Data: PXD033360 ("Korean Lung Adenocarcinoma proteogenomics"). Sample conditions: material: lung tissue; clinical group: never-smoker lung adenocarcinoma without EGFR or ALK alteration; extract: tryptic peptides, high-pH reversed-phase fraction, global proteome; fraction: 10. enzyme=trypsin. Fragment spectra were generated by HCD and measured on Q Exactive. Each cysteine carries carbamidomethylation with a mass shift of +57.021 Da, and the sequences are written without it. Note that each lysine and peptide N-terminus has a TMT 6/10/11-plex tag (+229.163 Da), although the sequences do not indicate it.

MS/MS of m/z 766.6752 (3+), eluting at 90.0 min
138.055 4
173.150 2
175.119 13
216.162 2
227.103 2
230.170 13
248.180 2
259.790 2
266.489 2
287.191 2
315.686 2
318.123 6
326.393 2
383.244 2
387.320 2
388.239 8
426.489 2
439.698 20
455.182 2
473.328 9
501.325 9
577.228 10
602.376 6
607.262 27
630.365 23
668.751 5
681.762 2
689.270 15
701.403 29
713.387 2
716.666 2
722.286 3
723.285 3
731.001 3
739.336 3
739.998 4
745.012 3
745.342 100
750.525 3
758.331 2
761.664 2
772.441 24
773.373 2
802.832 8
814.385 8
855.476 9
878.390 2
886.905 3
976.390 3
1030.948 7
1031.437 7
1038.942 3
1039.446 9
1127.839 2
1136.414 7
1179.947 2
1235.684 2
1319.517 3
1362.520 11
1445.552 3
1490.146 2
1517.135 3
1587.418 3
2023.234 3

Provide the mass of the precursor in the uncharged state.
It comes to 2297.004 Da, via (m/z − 1.00728) × 3.

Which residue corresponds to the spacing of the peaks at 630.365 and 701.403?
The gap equals 71.038 and corresponds to alanine (A), which has a residue mass of 71.037.

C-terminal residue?
R, arginine.

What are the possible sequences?
GTIEAAM(+15.99)PECDRDSGQCR
Assignment confidence: 0.99

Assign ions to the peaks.
- 175.119: y(1)
- 227.103: internal PE
- 230.170: cleaved tag
- 287.191: b(1)
- 318.123: y(2)-17
- 388.239: b(2)
- 439.698: y(7)^2+
- 473.328: a(3)
- 501.325: b(3)
- 577.228: y(9)^2+
- 602.376: a(4)
- 607.262: y(5)
- 630.365: b(4)
- 681.762: y(11)-17^2+
- 701.403: b(5)
- 722.286: y(6)
- 745.342: p-64^3+
- 772.441: b(6)
- 855.476: b(7)-64
- 878.390: y(7)
- 976.390: y(8)-17
- 1136.414: y(9)-17
- 1362.520: y(11)-17